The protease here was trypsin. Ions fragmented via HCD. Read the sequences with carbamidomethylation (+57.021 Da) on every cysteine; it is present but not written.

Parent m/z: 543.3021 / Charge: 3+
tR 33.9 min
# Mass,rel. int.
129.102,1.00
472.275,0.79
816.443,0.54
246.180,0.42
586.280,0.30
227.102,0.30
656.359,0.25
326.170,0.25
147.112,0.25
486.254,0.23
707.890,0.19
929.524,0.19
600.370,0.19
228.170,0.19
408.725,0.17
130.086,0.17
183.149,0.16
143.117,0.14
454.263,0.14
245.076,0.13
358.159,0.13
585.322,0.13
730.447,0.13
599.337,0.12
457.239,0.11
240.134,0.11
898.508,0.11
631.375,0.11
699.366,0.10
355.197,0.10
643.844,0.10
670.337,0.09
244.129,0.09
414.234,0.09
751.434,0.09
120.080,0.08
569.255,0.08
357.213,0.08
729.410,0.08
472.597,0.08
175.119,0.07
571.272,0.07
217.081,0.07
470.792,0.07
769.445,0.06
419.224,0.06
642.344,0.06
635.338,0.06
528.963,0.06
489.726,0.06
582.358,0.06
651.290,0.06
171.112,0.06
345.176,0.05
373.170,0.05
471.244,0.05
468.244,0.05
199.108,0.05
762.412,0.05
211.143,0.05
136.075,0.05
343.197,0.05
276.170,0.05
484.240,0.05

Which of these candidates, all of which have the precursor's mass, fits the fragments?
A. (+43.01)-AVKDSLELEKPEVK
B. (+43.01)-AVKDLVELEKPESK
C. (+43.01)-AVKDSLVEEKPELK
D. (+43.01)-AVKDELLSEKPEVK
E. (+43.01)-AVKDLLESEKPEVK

D fits best.

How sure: high
Explained peaks: y1-H2O = 129.102, y1-NH3 = 130.086, y1 = 147.112, PE-CO internal = 199.108, SE internal = 217.081, PE internal = 227.102, y2-H2O = 228.170, KD internal = 244.129, DE internal = 245.076, y2 = 246.180, PEV internal = 326.170, VKD internal = 343.197, SEK internal = 345.176, EKP internal = 355.197, y3-H2O = 357.213, DEL internal = 358.159, KDE internal = 373.170, y7++ = 408.725, y4-H2O = 454.263, b4 = 457.239, DELL internal = 471.244, y4 = 472.275, EKPE internal = 484.240, KDEL internal = 486.254, b5-NH3 = 569.255, y5-H2O = 582.358, b5 = 586.280, y5 = 600.370, y11++ = 643.844, b6 = 699.366, y12++ = 707.890, y6 = 729.410, y7 = 816.443, y8 = 929.524